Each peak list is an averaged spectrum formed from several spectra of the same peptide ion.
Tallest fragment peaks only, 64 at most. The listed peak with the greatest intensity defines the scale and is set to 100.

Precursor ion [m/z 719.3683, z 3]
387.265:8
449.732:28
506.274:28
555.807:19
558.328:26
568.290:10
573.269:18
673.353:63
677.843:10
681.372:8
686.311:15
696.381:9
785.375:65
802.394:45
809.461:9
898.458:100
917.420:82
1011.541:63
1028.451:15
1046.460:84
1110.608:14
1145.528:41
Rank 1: MAKPEEVLIVEDEN[Deamidated]GNIVR
Assignment confidence: probable, 95%
Competing matches: none close
PTMs: deamidation on N14
Molecular formula: C92H154N24O33S
Theoretical neutral mass: 2155.0831 Da
Matched intensity: 98%
Stretches of unproven order: M1-E6, G15-N16, I17-R19
Assignments: 898.458 [b8]; 1046.460 [y9]; 917.420 [y8]; 785.375 [b7]; 673.353 [y6]; 1011.541 [b9]; 802.394 [y7]; 1145.528 [y10]; 449.732 [b8²⁺]; 506.274 [b9²⁺]; 558.328 [y5]; 555.807 [b10²⁺]; 573.269 [y10²⁺]; 1028.451 [y9-H2O]; 686.311 [b6]; 1110.608 [b10]; 677.843 [b12²⁺]; 568.290 [internal PEEVL]; 681.372 [internal PEEVLI]; 387.265 [y3]

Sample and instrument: The sample originates from Zea mays. Method used for fragmentation: CID.